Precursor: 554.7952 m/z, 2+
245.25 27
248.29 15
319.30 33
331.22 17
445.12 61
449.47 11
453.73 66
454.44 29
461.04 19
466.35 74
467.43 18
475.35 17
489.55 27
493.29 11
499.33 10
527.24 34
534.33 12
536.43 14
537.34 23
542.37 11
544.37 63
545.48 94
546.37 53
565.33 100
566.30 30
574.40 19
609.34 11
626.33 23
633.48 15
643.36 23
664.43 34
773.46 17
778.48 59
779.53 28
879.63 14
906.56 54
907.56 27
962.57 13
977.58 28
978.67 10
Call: MAQNVVFATK 0.99
Formula: C49H81N13O14S
Precursor mass error: +1.1 ppm
Share of listed intensity explained: 76%
Bonds covered: 9 of 9
Interpreted peaks:
  248.29 y2
  319.30 y3
  466.35 y4
  565.33 y5
  664.43 y6
  778.48 y7
  906.56 y8
  453.73 y8^2
  977.58 y9
  489.55 y9^2
  331.22 b3
  445.12 b4
  544.37 b5
  643.36 b6
  962.57 b9
  527.24 b5-NH3
  626.33 b6-NH3
  773.46 b7-NH3
  545.48 p-H2O^2
  467.43 y4 isotope
  566.30 y5 isotope
  779.53 y7 isotope
  907.56 y8 isotope
  978.67 y9 isotope

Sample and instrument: Organisms in this study: Bathymodiolus thermophilus and Bathymodiolus azoricus. The sample: material: gill tissue. The peptides result from digestion with trypsin. Fragment masses are of low resolution, good to about 0.5 m/z.